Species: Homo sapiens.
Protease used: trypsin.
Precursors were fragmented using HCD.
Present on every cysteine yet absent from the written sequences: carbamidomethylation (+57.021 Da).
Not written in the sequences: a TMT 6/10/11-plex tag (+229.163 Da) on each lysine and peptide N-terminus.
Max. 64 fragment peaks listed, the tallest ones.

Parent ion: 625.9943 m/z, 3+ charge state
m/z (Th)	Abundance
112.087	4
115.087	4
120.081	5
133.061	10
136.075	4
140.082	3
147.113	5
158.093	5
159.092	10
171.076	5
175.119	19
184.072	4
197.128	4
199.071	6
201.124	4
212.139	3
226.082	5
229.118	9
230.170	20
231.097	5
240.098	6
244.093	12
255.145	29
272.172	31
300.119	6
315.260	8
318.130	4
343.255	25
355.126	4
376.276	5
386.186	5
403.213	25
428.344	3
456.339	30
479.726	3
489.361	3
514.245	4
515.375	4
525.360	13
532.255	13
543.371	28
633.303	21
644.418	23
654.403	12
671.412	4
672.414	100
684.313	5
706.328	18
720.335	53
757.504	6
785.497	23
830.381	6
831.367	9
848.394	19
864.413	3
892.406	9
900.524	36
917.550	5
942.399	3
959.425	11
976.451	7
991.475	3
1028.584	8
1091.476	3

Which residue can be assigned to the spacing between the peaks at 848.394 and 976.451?
Delta = 128.057; match: glutamine (Q) (residue mass 128.059).

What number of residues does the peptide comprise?
Residues: 14.

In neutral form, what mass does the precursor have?
Subtract 1.00728 from the m/z and multiply the result by 3: 1874.961 Da.

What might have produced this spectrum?
LLSELDQQSTEMPR (very strong, 99%)

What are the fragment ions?
175.119 = y1, 272.172 = y2, 403.213 = y3, 532.255 = y4, 633.303 = y5, 720.335 = y6, 848.394 = y7, 976.451 = y8, 1091.476 = y9, 343.255 = b1, 456.339 = b2, 543.371 = b3, 672.414 = b4, 785.497 = b5, 900.524 = b6, 1028.584 = b7, 158.093 = y1-17, 255.145 = y2-17, 386.186 = y3-17, 514.245 = y4-18, 830.381 = y7-18, 831.367 = y7-17, 959.425 = y8-17, 479.726 = y8-18^2, 525.360 = b3-18, 654.403 = b4-18, 315.260 = a1, 428.344 = a2, 515.375 = a3, 644.418 = a4, 757.504 = a5, 201.124 = int(LS), 229.118 = int(LD), 231.097 = int(TE), 244.093 = int(DQ), 300.119 = int(STE-18), 318.130 = int(STE), 112.087 = R-17 immonium, 230.170 = cleaved tag